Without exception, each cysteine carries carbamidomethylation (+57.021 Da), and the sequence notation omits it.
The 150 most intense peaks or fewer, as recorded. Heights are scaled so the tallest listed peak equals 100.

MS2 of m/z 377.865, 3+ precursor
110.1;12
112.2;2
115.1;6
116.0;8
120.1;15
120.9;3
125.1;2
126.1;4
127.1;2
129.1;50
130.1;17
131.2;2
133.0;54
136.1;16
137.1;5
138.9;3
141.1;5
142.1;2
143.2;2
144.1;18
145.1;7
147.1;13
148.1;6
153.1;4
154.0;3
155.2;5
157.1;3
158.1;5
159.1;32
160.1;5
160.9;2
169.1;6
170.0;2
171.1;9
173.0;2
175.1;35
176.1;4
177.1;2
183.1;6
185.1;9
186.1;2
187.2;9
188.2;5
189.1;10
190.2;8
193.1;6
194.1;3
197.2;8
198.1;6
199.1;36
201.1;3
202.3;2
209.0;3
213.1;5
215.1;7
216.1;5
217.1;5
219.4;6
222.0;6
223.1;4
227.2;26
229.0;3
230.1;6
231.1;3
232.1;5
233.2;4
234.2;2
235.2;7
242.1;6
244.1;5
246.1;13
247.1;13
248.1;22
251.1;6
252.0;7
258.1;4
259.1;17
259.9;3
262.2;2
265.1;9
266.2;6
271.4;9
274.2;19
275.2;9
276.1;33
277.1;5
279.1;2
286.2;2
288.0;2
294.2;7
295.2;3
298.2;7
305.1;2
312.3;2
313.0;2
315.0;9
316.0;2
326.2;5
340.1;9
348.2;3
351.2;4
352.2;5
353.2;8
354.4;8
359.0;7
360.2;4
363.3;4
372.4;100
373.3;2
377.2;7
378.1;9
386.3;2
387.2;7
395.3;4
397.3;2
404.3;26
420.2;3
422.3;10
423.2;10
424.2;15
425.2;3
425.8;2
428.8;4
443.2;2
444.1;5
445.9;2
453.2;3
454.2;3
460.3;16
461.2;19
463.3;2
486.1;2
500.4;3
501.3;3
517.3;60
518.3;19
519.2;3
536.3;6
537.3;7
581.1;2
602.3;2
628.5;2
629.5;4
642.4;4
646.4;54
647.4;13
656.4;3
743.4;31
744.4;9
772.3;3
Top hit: DCLPELKTR
Assignment confidence: near certain, 99%
Elemental formula: C47H82N14O16S; Calculated monoisotopic mass: 1130.5754 Da; Backbone bonds with an ion: 6 of 8; Source protein: Dynamin-1-like protein (DNM1L, O00429); Order taken from the database: D1-L3
Explained peaks:
175.1,y1
276.1,y2
404.3,y3
517.3,y4
646.4,y5
743.4,y6
372.4,y6(2+)
248.1,a2
518.3,y4+i
647.4,y5+i
744.4,y6+i

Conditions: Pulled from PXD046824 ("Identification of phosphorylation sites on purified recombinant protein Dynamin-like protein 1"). Sample: Homo sapiens. The study asks whether the mitochondrial fission GTPase Drp1 is phosphorylated at S579 by ERK2 kinase. Purified recombinant wild-type Drp1 or an S600D phosphomimetic mutant was phosphorylated in vitro by ERK2 and analysed by mass spectrometry to identify phosphorylation sites. Experimental condition: material: purified recombinant Drp1 protein; extract: in-gel trypsin digest. The mass spectrometer used for acquisition was Orbitrap Fusion. Fragment tolerance: 0.5 m/z.